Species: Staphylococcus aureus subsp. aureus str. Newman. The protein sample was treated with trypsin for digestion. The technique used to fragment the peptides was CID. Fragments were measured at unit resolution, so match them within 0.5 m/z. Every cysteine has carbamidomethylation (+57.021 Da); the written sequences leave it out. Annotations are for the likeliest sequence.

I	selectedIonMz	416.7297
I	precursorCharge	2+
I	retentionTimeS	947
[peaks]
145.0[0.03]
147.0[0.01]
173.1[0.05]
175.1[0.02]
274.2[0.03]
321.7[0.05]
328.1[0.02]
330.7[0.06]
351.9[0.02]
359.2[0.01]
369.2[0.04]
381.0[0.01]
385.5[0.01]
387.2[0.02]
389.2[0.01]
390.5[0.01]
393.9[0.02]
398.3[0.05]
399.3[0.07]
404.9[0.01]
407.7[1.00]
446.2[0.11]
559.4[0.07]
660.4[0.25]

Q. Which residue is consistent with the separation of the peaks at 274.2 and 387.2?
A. The two peaks differ by 113.0; this matches leucine or isoleucine (L/I), residue mass 113.1.

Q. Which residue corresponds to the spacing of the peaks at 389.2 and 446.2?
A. Observed 57.0, residue mass 57.0, matched to glycine (G).

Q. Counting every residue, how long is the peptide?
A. It contains 8 residues.

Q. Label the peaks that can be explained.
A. 389.2 y3 +NQK; 446.2 y4 +G; 559.4 y5 +L; 660.4 y6 +T; 330.7 y6²⁺; 173.1 b2 +TA; 274.2 b3 +T; 387.2 b4 +L; 321.7 y6-H2O²⁺; 369.2 b4-H2O; 145.0 a2; 407.7 precursor-H2O²⁺

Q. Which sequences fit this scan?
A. {"TATLGNQK": "99%"}

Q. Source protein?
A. Bifunctional autolysin (atl, P0C5Z8), residues 483 to 490; number of other genes with the same peptide: 16.

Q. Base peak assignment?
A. You are looking at precursor-H2O²⁺ at m/z 407.7, which corresponds to the whole peptide after loss of water.

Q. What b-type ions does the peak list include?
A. b2, b3 and b4.